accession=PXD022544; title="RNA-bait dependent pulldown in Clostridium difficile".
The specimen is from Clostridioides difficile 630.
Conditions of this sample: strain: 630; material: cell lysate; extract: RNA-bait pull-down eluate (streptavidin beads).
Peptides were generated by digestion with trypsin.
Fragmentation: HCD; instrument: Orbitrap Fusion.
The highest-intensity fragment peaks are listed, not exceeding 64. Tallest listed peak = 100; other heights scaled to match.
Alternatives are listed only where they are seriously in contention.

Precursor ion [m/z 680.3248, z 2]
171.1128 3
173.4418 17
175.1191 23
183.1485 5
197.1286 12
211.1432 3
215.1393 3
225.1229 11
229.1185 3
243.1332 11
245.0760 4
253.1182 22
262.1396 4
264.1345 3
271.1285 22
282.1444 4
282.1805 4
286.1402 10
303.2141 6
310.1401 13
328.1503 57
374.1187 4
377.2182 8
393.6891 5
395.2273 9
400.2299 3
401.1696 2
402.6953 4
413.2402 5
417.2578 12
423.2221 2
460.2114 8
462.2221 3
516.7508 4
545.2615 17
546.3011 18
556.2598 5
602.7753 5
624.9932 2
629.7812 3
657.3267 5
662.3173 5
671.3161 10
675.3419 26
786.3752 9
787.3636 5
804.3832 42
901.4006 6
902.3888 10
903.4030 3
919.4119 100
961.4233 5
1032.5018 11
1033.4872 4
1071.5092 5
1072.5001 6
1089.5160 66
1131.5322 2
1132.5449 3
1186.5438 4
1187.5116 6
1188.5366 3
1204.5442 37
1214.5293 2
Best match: (ac)-LDGLDEEENKR (80%)
Interpreted peaks: 919.4119 = y7+ | 1089.5160 = y9+ | 328.1503 = b3+ | 804.3832 = y6+ | 1204.5442 = y10+ | 675.3419 = y5+ | 175.1191 = y1+ | 271.1285 = b2+ | 253.1182 = b2-H2O+ | 546.3011 = y4+ | 545.2615 = y9++ | 310.1401 = b3-H2O+ | 417.2578 = y3+ | 1032.5018 = y8+ | 243.1332 = a2+ | 671.3161 = precursor-H2O++ | 286.1402 = internal-DGL | 902.3888 = y7-NH3+ | 786.3752 = y6-H2O+ | 460.2114 = y7++ | 901.4006 = y7-H2O+ | 1187.5116 = y10-NH3+ | 303.2141 = y2+ | 1072.5001 = y9-NH3+ | 602.7753 = y10++ | 657.3267 = y5-H2O+ | 787.3636 = y6-NH3+ | 1071.5092 = y9-H2O+ | 556.2598 = b5+ | 393.6891 = y6-H2O++ | 1186.5438 = y10-H2O+ | 402.6953 = y6++ | 516.7508 = y8++ | 245.0760 = internal-DE | 374.1187 = internal-DEE | 171.1128 = internal-GL | 229.1185 = internal-LD | 400.2299 = y3-NH3+ | 401.1696 = internal-DGLD | 423.2221 = b4-H2O+